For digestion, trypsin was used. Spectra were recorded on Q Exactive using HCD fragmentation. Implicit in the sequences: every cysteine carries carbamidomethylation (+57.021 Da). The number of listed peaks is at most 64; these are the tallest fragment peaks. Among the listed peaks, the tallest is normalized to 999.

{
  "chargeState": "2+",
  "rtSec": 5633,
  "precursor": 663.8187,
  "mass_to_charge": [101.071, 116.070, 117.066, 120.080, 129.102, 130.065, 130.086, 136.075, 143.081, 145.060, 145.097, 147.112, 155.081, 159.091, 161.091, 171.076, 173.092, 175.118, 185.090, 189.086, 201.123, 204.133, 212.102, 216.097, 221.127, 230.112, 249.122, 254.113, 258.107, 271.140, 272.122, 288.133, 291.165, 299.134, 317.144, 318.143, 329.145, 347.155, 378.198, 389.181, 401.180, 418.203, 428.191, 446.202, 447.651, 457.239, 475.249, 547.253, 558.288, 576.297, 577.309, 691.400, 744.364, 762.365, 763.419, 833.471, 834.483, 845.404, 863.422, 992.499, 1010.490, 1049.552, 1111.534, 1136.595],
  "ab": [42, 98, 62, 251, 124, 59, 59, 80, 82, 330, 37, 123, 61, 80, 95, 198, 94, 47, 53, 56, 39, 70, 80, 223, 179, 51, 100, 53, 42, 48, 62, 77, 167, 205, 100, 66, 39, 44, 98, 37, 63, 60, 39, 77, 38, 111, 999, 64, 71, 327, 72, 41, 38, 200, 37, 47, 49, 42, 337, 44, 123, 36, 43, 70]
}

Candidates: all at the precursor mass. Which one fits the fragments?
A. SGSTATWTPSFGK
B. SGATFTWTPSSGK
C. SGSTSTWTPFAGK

B (SGATFTWTPSSGK). In terms of matched b and y ions, the counts are 3 for A, 12 for B and 3 for C.

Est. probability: 99%
Explained peaks: y1 (147.112), y2 (204.133), y3 (291.165), y4 (378.198), y5 (475.249), y6 (576.297), y8 (863.422), y9 (1010.490), y10 (1111.534), b2 (145.060), b3 (216.097), b4 (317.144), y1-H2O (129.102), y1-NH3 (130.086), y5-H2O (457.239), y6-H2O (558.288), y7-H2O (744.364), y8-H2O (845.404), b4-H2O (299.134), b5-H2O (446.202), b6-H2O (547.253), a2 (117.066), int AT-CO (145.097), int AT-H2O (155.081), int AT (173.092), int PS (185.090), int GAT-H2O (212.102), int TF-CO (221.127), int GAT (230.112), int TF (249.122), int PSS-H2O (254.113), int PSS (272.122), int TW (288.133), int PSSG (329.145), int TWT (389.181), F immonium (120.080), W immonium (159.091)